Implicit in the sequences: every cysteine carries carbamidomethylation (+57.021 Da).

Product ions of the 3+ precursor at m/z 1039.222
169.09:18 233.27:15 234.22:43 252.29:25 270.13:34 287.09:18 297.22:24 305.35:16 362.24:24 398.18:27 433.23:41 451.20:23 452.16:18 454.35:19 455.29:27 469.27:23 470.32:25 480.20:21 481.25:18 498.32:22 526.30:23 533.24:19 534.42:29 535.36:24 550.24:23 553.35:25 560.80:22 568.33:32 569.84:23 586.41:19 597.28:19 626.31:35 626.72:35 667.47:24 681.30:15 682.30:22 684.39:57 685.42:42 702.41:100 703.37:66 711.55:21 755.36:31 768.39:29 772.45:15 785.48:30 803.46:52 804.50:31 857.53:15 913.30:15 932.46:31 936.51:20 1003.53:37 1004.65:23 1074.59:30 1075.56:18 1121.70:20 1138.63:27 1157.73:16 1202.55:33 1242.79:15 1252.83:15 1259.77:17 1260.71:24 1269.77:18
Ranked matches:
* VASINTVSPISSLVLFVEGGAAAETPATAGASK (prob. 99%)
Mods: none | Chemical formula: C137H227N35O47 | Backbone bonds with an ion: 15 of 32 | Residues whose order the peaks leave open: V1-T6, V7-S8, P9-L13, V14-E18, G20-A21, P26-A27, S32-K33
Fragment annotation: 234.22 is y2, 305.35 is y3, 362.24 is y4, 433.23 is y5, 534.42 is y6, 702.41 is y8, 803.46 is y9, 932.46 is y10, 1003.53 is y11, 1074.59 is y12, 1202.55 is y14, 1259.77 is y15, 586.41 is b6, 772.45 is b8, 1269.77 is b13, 684.39 is y8-H2O, 785.48 is y9-H2O, 568.33 is b6-H2O, 667.47 is b7-H2O, 1138.63 is b12-H2O, 804.50 is y9 M+1, 1004.65 is y11 M+1, 1075.56 is y12 M+1

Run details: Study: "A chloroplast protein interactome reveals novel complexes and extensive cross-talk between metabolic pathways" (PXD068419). The sample is from Chlamydomonas reinhardtii. Recorded for this sample: material: cells; genotype: expressing Venus-3xFLAG-tagged chloroplast protein; treatment: anti-FLAG affinity purification; medium: TP medium, air bubbling, 150 umol photons m-2 s-1 light; extract: FLAG pull-down eluate, in-gel tryptic digest. Digested with trypsin. Instrument | Orbitrap Fusion Lumos. Expect fragment mass errors of up to 0.5 m/z.